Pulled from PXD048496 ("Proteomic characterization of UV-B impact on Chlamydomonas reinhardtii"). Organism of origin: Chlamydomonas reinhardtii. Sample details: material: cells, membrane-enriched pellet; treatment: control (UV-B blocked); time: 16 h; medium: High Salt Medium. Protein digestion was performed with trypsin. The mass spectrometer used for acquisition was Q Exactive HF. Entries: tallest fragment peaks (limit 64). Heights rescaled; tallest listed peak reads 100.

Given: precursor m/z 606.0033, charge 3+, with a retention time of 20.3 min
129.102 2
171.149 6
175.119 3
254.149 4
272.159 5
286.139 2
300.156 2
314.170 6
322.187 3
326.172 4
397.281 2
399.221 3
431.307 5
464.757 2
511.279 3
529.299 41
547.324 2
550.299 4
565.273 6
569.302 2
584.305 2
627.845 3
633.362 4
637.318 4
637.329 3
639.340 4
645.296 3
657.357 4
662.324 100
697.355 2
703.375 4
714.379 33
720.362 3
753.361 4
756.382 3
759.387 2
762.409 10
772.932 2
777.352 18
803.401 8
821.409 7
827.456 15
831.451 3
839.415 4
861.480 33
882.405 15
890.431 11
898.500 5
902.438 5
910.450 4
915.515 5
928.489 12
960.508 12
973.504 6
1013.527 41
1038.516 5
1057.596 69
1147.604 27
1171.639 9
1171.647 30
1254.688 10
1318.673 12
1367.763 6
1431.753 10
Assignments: [(175.12, "y1"), (431.31, "y3"), (633.36, "y5"), (762.41, "y6"), (861.48, "y7"), (1057.60, "y9"), (529.30, "y9(2+)"), (1171.64, "y10"), (1318.67, "y11"), (1431.75, "y12"), (772.93, "y13(2+)"), (272.16, "b3"), (1367.76, "y12-CH4SO"), (254.15, "b3-H2O")]
Candidate: LSALIM[Oxidation]NPVVESDKKR, high
Mods: oxidation on M6
Monoisotopic mass: 1814.9924 Da
Matched intensity: 31%
Cleavages seen: 10 of 15
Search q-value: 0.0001
Observed mass: 1814.988 Da
Order taken from the database: L1-A3, P8-V9, S12-D13
Apparently also in the isolation window: VVDALGQPIDGK/2 at m/z 606.34, with b3 314.17, y6 657.36, y7 714.38, y8 827.46, y9 898.50, y10 1013.53